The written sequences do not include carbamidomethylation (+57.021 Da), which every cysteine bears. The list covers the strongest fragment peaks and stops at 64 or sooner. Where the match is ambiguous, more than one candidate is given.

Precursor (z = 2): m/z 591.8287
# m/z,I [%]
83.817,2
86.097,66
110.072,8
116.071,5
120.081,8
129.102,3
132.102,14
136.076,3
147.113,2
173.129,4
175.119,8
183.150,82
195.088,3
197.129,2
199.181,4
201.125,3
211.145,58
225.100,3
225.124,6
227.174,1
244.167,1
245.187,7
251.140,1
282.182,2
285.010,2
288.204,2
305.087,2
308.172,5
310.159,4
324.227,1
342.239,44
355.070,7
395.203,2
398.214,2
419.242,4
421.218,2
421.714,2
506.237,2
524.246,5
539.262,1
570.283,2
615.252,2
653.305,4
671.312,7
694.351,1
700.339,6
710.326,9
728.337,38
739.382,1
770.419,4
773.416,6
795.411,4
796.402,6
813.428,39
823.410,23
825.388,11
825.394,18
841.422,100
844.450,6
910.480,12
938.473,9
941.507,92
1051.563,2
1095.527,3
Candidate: LGHSEFGLPIL
Chance of being right: 99%
Chemical formula: C56H87N13O15 | Calculated mass: 1181.6445 Da | Bond coverage: 8 of 10 | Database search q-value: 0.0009 | Observed mass: 1181.643 Da | Termini: one end was not made by the enzyme | Order not shown by the fragments: L1-H3
Fragment assignments: 132.102 is y1 | 245.187 is y2 | 342.239 is y3 | 308.172 is b3 | 395.203 is b4 | 524.246 is b5 | 671.312 is b6 | 728.337 is b7 | 841.422 is b8 | 421.218 is b8++ | 938.473 is b9 | 1051.563 is b10 | 227.174 is y2-H2O | 324.227 is y3-H2O | 506.237 is b5-H2O | 653.305 is b6-H2O | 710.326 is b7-H2O | 823.410 is b8-H2O | 700.339 is a7 | 813.428 is a8 | 910.480 is a9 | 183.150 is int(LP-CO) | 195.088 is int(GH) | 211.145 is int(LP) | 225.100 is int(HS) | 86.097 is L/I immonium | 110.072 is H immonium | 120.081 is F immonium

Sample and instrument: The sample material stems from Sordaria macrospora. Sample details: material: mycelium; medium: Sordaria Westergaard's medium with 50 nM biotin and 40 mg/L arginine; time: 4 days growth; treatment: biotin boost 10 µM, 30 min; extract: biotin affinity purification (Strep-Tactin). Protein cleavage by trypsin. Measurements were performed with Q Exactive HF as the instrument. Fragment m/z values are singly charged equivalents where a charge could be assigned, and as recorded otherwise.